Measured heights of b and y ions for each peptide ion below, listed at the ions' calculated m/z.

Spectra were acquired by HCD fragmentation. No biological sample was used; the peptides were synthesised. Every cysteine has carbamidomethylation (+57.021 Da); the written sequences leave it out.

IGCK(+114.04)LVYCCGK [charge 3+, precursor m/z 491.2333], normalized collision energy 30
147.113;3 = y1
171.113;5 = b2
204.134;5 = y2
287.144;2 = b4^2
331.143;6 = b3
343.686;3 = b5^2
344.133;10 = y5^2
364.165;29 = y3
393.667;1 = y6^2
524.196;42 = y4
573.281;24 = b4
651.294;4 = y9^2
679.804;4 = y10^2
686.365;37 = b5
687.259;100 = y5
785.434;8 = b6
786.327;30 = y6
899.411;8 = y7
1141.549;1 = y8

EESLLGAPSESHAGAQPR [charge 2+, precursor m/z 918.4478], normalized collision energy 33
259.092;9 = b2
272.172;8 = y2
346.124;14 = b3
400.230;3 = y3
459.209;7 = b4
471.267;2 = y4
520.249;2 = y10^2
528.289;10 = y5
568.776;25 = y11^2
599.326;10 = y6
604.294;7 = y12^2
632.805;9 = y13^2
689.347;9 = y14^2
700.351;3 = b7
736.385;6 = y7
745.889;2 = y15^2
789.405;2 = y16^2
823.417;13 = y8
952.460;3 = y9
1039.492;6 = y10
1136.544;100 = y11
1207.581;13 = y12
1264.603;53 = y13
1377.687;13 = y14

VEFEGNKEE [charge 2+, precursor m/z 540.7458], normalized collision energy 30
148.060;32 = y1
229.118;100 = b2
376.187;10 = b3
405.198;12 = y3
426.690;13 = y7^2
519.241;6 = y4
576.262;55 = y5
705.305;43 = y6
804.389;3 = b7
852.373;91 = y7
933.431;4 = b8
981.416;18 = y8

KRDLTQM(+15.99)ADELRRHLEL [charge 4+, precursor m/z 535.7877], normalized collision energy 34
132.102;31 = y1
200.619;10 = b3^2
257.161;10 = b4^2
297.157;3 = b7^3
307.685;18 = b5^2
371.714;13 = b6^2
400.230;27 = b3
412.248;13 = y6^2
439.887;2 = b11^3
445.232;3 = b7^2
466.910;3 = y11^3
468.791;87 = y7^2
480.750;3 = b8^2
509.596;3 = y12^3
513.314;13 = b4
533.312;56 = y8^2
538.264;11 = b9^2
543.955;3 = b13^3
590.825;34 = y9^2
602.785;6 = b10^2
614.362;11 = b5
626.344;100 = y10^2
627.336;23 = b15^3
671.350;10 = y16^3
699.862;60 = y11^2
737.378;2 = b12^2
742.421;8 = b6
763.891;18 = y12^2
814.415;5 = y13^2
815.428;3 = b13^2

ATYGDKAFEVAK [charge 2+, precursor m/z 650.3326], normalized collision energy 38
147.113;100 = y1
173.092;34 = b2
218.150;96 = y2
317.218;28 = y3
446.261;24 = y4
482.759;13 = y9^2
564.290;21 = y10^2
593.329;27 = y5
614.814;9 = y11^2
636.299;18 = b6
664.366;36 = y6
707.336;31 = b7
792.461;21 = y7
854.404;11 = b8
907.488;11 = y8
964.510;45 = y9
983.447;30 = b9
1127.573;25 = y10

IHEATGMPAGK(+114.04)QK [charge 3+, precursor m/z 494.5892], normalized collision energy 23
251.150;2 = b2
287.669;1 = y4^2
370.673;4 = b7^2
371.714;100 = y6^2
419.200;5 = b8^2
437.234;2 = y7^2
454.718;2 = b9^2
517.309;1 = y3
552.278;1 = b5
574.331;15 = y4
609.299;31 = b6
616.309;2 = y11^2
645.368;12 = y5
684.838;1 = y12^2
740.340;49 = b7
742.421;36 = y6

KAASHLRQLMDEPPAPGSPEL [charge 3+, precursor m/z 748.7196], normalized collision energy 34
132.102;9 = y1
200.139;3 = b2
261.145;7 = y2
271.176;2 = b3
358.197;100 = y3
445.229;9 = y4
446.759;2 = b8^2
495.267;4 = b5
503.301;4 = b9^2
568.821;6 = b10^2
599.304;37 = y6
626.335;41 = b11^2
670.341;2 = y7
690.856;22 = b12^2
739.383;36 = b13^2
764.453;2 = b7
787.909;17 = b14^2
823.428;39 = b15^2
871.954;2 = b16^2
900.465;9 = b17^2
943.981;7 = b18^2
1005.595;2 = b9
1251.663;10 = b11
1380.705;13 = b12

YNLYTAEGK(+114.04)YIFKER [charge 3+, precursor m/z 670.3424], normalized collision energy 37
175.119;47 = y1
278.114;100 = b2
304.162;17 = y2
391.198;18 = b3
432.257;29 = y3
549.309;9 = y7^2
577.819;18 = y8^2
579.325;60 = y4
642.341;14 = y9^2
677.859;23 = y10^2
692.409;54 = y5
728.383;15 = y11^2
809.915;11 = y12^2
855.472;68 = y6
1097.610;16 = y7
1154.632;43 = y8
1283.674;26 = y9
1354.711;10 = y10
1455.759;10 = y11

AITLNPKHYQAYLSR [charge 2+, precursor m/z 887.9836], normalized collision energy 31
175.119;8 = y1
185.128;19 = b2
262.151;5 = y2
286.176;40 = b3
375.235;5 = y3
399.260;8 = b4
513.303;9 = b5
519.262;14 = y8^2
538.298;7 = y4
583.309;5 = y9^2
583.819;2 = b10^2
609.336;9 = y5
619.338;1 = b11^2
631.836;57 = y10^2
688.857;24 = y11^2
700.870;1 = b12^2
737.394;16 = y6
745.399;15 = y12^2
795.923;34 = y13^2
852.465;4 = y14^2
900.457;43 = y7
1037.516;60 = y8
1165.611;11 = y9
1166.632;7 = b10
1237.669;2 = b11
1262.664;100 = y10
1376.707;32 = y11
1400.732;2 = b12
1489.791;6 = y12
1513.816;2 = b13
1590.839;5 = y13